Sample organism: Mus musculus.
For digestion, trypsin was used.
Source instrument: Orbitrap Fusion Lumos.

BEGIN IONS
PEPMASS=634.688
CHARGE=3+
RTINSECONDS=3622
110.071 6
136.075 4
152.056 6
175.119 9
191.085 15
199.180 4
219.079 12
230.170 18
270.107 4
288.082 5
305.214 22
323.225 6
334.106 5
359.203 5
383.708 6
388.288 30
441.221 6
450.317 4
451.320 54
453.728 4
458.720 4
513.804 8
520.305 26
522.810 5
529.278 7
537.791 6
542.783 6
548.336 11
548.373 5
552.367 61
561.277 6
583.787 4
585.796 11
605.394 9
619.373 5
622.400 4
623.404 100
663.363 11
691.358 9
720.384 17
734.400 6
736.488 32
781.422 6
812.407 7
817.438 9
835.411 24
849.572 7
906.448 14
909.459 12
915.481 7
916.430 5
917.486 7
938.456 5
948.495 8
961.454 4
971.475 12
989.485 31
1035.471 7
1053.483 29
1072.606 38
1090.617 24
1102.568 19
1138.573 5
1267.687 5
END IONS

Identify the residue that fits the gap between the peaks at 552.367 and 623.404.
The residue mass of alanine (A) is 71.037, which matches the gap of 71.037.

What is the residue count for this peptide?
Its length is 12 residues.

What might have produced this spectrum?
{"M(+15.99)ADK(+304.21)DGDLIATK(+304.21)": "almost certain, 99%"}

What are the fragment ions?
623.40: y(3)
552.37: y(2)
451.32: y(1)
736.49: y(4)
989.49: b(7)-CH4SO
1053.48: b(7)
305.21: intact tag
1102.57: b(8)-CH4SO
720.38: DK(+304.21)DG internal
191.09: a(2)
219.08: b(2)
663.36: DK(+304.21)D internal
548.34: DK(+304.21) internal
605.39: y(3)-H2O
817.44: b(5)-CH4SO
1035.47: b(7)-H2O
849.57: y(5)
383.71: b(4)^2
734.40: ADK(+304.21)D internal
441.22: b(5)^2
334.11: b(3)
288.08: DGD internal
619.37: ADK(+304.21) internal
938.46: b(6)
270.11: b(3)-CH4SO
583.79: b(8)^2

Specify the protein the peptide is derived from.
Calumenin (Calu, O35887), residues 162 to 173.